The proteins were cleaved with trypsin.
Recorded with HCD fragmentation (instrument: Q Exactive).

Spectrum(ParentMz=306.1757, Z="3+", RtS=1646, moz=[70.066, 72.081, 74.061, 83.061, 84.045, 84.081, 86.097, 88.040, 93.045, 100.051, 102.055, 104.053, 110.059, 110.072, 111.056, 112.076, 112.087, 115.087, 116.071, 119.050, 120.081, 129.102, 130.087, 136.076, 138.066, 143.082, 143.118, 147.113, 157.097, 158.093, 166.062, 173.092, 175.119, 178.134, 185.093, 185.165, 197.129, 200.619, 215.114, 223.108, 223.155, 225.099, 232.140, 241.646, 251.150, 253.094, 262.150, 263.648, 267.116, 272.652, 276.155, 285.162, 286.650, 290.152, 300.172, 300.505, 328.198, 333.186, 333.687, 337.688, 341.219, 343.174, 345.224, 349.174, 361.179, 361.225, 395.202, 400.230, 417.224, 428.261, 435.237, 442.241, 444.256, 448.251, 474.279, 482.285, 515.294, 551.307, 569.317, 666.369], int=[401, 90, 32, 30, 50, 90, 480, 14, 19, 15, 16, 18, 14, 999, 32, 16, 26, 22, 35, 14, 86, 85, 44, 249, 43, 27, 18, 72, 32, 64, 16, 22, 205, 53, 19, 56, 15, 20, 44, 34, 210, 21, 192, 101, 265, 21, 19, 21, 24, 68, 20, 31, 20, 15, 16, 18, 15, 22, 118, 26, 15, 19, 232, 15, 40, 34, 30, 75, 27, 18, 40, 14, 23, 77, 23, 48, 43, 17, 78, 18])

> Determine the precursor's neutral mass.
915.505 Da, i.e. (m/z − 1.00728) × 3.

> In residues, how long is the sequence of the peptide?
Peptide length = 8 residues.

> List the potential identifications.
HLPSHIGR
Assignment confidence: 99%

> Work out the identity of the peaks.
imm. H (110.072); imm. L/I (86.097); imm. P (70.066); b2 (251.150); y3 (345.224); a2 (223.155); y1 (175.119); y2 (232.140); y6^2 (333.687); y4^2 (241.646); y5 (569.317); y1-NH3 (158.093); y4 (482.285); y2-NH3 (215.114); b4 (435.237); PS-CO internal (157.097); y5^2 (285.162); SHIG internal (395.202); b4-H2O (417.224); imm. R-NH3 (112.087); SH internal (225.099); y5-H2O^2 (276.155); b5^2 (286.650); PS internal (185.093); precursor-H2O^3 isotope (300.505); y6 (666.369); y5-H2O (551.307); precursor-H2O^3 (300.172); y3-NH3 (328.198)